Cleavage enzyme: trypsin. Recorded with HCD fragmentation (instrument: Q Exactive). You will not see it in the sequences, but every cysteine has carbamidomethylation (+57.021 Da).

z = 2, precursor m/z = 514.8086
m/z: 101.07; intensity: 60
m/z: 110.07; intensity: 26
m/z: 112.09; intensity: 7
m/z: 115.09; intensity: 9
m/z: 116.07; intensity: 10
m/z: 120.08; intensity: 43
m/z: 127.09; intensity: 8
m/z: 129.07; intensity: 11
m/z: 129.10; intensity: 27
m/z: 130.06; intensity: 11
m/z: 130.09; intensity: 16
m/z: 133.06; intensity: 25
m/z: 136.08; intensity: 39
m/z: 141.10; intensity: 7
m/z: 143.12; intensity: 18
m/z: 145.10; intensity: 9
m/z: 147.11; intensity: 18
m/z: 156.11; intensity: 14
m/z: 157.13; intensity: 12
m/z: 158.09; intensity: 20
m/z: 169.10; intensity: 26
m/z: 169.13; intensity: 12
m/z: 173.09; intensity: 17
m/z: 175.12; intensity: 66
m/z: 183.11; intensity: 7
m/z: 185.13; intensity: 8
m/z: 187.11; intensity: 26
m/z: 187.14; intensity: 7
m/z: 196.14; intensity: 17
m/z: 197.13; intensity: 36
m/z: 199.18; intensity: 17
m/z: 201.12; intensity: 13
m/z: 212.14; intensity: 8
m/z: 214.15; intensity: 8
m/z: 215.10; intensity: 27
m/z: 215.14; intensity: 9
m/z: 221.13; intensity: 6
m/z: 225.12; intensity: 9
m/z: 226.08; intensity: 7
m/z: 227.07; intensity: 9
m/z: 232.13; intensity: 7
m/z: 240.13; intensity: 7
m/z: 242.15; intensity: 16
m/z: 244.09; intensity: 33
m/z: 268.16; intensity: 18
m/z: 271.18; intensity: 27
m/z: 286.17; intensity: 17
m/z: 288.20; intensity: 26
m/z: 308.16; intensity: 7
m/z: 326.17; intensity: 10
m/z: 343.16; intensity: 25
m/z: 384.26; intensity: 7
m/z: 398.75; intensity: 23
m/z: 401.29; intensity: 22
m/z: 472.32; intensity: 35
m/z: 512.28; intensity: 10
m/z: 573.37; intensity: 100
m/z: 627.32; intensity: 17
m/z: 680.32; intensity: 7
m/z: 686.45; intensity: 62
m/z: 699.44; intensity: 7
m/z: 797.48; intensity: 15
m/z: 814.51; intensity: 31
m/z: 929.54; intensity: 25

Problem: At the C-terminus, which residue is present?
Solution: Arginine (R).

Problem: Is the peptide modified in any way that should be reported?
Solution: No modification to report.

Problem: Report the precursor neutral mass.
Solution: 1027.603 Da, i.e. (m/z − 1.00728) × 2.

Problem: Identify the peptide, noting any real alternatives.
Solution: VDQLTAIIR (99%)

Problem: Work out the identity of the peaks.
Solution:
- 101.07: imm Q
- 112.09: imm R-17
- 145.10: int. TA-28
- 157.13: int. AI-28
- 158.09: y1-17
- 173.09: int. TA
- 175.12: y1
- 185.13: int. AI
- 187.11: a2
- 187.14: int. LT-28
- 197.13: int. LT-18
- 214.15: int. QL-28
- 215.10: b2
- 215.14: int. LT
- 242.15: int. QL
- 244.09: int. DQ
- 268.16: int. LTA-18
- 271.18: y2-17
- 286.17: int. LTA
- 288.20: y2
- 343.16: b3
- 384.26: y3-17
- 398.75: y7-18^2+
- 401.29: y3
- 472.32: y4
- 573.37: y5
- 686.45: y6
- 797.48: y7-17
- 814.51: y7
- 929.54: y8

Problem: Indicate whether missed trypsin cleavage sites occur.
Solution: It has none.

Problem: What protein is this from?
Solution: BMA-PHO-14 (bma-pho-14, A0A0H5RZI7), residues 165 to 173.

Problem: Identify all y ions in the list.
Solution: y1, y2, y3, y4, y5, y6, y7 and y8.